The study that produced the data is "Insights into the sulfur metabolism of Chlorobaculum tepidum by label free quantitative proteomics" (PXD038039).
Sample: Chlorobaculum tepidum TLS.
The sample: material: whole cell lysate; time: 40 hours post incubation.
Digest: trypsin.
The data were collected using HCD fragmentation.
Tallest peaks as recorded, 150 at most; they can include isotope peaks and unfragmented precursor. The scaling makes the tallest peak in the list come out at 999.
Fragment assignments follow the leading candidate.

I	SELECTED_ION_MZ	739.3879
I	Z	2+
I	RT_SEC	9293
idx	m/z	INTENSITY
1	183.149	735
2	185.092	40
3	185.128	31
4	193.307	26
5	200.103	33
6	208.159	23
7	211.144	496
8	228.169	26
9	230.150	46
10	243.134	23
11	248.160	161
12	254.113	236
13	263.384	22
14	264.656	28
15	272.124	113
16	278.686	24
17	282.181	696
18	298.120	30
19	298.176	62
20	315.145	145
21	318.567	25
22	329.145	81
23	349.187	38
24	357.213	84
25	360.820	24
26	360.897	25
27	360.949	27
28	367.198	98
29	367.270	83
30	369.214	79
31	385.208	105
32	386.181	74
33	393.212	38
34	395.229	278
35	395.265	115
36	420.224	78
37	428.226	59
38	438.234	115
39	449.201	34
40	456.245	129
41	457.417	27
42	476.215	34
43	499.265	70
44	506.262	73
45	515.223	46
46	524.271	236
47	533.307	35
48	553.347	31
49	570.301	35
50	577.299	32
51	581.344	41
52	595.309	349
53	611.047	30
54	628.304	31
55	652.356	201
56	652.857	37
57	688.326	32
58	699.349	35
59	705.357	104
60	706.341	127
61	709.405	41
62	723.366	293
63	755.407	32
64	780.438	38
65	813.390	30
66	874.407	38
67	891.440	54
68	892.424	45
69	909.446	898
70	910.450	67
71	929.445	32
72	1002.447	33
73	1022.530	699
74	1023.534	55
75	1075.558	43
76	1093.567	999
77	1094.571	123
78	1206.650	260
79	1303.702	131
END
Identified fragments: 248.16 y2, 395.23 y3, 524.27 y4, 595.31 y5, 723.37 y6, 909.45 y7, 1022.53 y8, 1093.57 y9, 1206.65 y10, 1303.70 y11, 652.36 y11^2+, 272.12 b3, 385.21 b4, 456.25 b5, 755.41 b7, 230.15 y2-H2O, 506.26 y4-H2O, 577.30 y5-H2O, 705.36 y6-H2O, 706.34 y6-NH3, 891.44 y7-H2O, 892.42 y7-NH3, 1075.56 y9-H2O, 254.11 b3-H2O, 367.20 b4-H2O, 438.23 b5-H2O, 357.21 a4, 183.15 internal PL-CO, 185.09 internal SP, 185.13 internal LA, 200.10 internal QA, 211.14 internal PL, 282.18 internal PLA, 298.18 internal SPL, 315.15 internal WQ, 329.15 internal QAE, 369.21 internal SPLA, 386.18 internal WQA, 395.27 internal PLAL, 428.23 internal LWQ, 449.20 internal AEFT, 476.22 internal QAEF, 499.27 internal ALWQ, 515.22 internal WQAE, 581.34 internal PLALW, 709.41 internal PLALWQ, 652.86 y11^2+ iso1, 910.45 y7 iso1, 1023.53 y8 iso1, 1094.57 y9 iso1
Candidate: SSPLALWQAEFTK
Confidence in the match: secure, 99%
Molecular formula: C69H104N16O20
Calculated monoisotopic mass: 1476.7613 Da
Precursor error: -0.0 ppm
Bonds covered: 10 of 12
Protein's organism: Chlorobaculum tepidum
Neutral mass: 1476.761 Da